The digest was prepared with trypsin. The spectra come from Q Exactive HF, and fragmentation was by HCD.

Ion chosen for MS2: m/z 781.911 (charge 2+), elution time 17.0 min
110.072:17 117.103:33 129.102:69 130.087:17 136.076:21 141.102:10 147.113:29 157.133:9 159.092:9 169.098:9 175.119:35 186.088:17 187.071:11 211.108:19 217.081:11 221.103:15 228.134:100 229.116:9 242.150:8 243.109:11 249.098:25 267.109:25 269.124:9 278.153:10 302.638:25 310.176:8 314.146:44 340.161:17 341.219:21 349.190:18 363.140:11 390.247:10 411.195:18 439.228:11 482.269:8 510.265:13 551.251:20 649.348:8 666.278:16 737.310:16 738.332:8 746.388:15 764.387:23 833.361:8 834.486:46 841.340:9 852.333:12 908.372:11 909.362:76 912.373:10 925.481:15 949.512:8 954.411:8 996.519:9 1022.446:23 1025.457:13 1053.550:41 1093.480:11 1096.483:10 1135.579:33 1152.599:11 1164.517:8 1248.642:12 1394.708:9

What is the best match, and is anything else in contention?
1. APGGGAVGAYLGMTGKR (prob. 99%)

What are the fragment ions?
imm Y: 136.076
a2: 141.102
b2: 169.098
y1: 175.119
int(GGA): 186.088
int(GAV): 228.134
int(GGGA): 243.109
int(PGGG): 269.124
b5: 340.161
b6: 411.195
int(PGGGAV): 439.228
a7: 482.269
b7: 510.265
y6: 649.348
y16^2: 746.388
y8: 925.481
y9: 996.519
y10: 1053.550
y11-17: 1135.579
y11: 1152.599
y15: 1394.708

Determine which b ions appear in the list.
b2, b5, b6 and b7.

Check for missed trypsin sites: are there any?
1 found, after K16.

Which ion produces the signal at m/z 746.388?
mz=746.388; ion=y16^2; description=the last 16 residues (PGGGAVGAYLGMTGKR), charge 2+